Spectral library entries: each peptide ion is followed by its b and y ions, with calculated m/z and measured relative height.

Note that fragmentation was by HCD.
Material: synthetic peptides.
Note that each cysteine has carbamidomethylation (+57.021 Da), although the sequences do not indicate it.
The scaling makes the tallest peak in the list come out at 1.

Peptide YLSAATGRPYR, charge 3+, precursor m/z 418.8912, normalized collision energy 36
m=175.119;h=0.34 (y1)
m=277.155;h=0.05 (b2)
m=296.172;h=0.02 (y4++)
m=324.682;h=0.03 (y5++)
m=338.182;h=0.02 (y2)
m=375.206;h=0.10 (y6++)
m=410.725;h=0.11 (y7++)
m=435.235;h=0.32 (y3)
m=446.243;h=0.18 (y8++)
m=489.759;h=1.00 (y9++)
m=546.301;h=0.23 (y10++)
m=648.358;h=0.02 (y5)
m=664.330;h=0.04 (b7)
m=749.405;h=0.03 (y6)
m=820.431;h=0.03 (b8)

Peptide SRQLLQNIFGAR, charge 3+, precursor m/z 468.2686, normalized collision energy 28
m=175.119;h=0.05 (y1)
m=225.627;h=0.03 (y4++)
m=244.140;h=0.02 (b2)
m=246.156;h=0.02 (y2)
m=299.687;h=0.07 (b5++)
m=303.178;h=0.30 (y3)
m=363.716;h=0.06 (b6++)
m=372.199;h=0.08 (b3)
m=420.738;h=0.11 (b7++)
m=450.246;h=1.00 (y4)
m=477.280;h=0.07 (b8++)
m=485.283;h=0.35 (b4)
m=563.330;h=0.14 (y5)
m=598.367;h=0.30 (b5)
m=677.373;h=0.29 (y6)
m=726.426;h=0.16 (b6)
m=805.432;h=0.09 (y7)
m=840.469;h=0.37 (b7)
m=953.553;h=0.04 (b8)

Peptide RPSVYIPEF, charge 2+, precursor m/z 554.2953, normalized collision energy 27
m=166.086;h=0.24 (y1)
m=295.129;h=0.02 (y2)
m=358.708;h=0.02 (b6++)
m=392.182;h=0.54 (y3)
m=407.235;h=0.02 (b7++)
m=440.262;h=0.01 (b4)
m=603.325;h=0.13 (b5)
m=716.409;h=1.00 (b6)
m=942.504;h=0.22 (b8)

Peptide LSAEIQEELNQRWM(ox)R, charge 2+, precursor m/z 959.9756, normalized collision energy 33
m=175.119;h=0.54 (y1)
m=201.123;h=0.15 (b2)
m=272.160;h=0.15 (b3)
m=401.203;h=1.00 (b4)
m=508.234;h=0.08 (y3)
m=514.287;h=0.15 (b5)
m=574.785;h=0.15 (y8++)
m=642.346;h=0.08 (b6)
m=759.878;h=0.15 (y11++)
m=792.393;h=0.08 (y5)
m=900.431;h=0.15 (b8)
m=1411.718;h=0.15 (b12)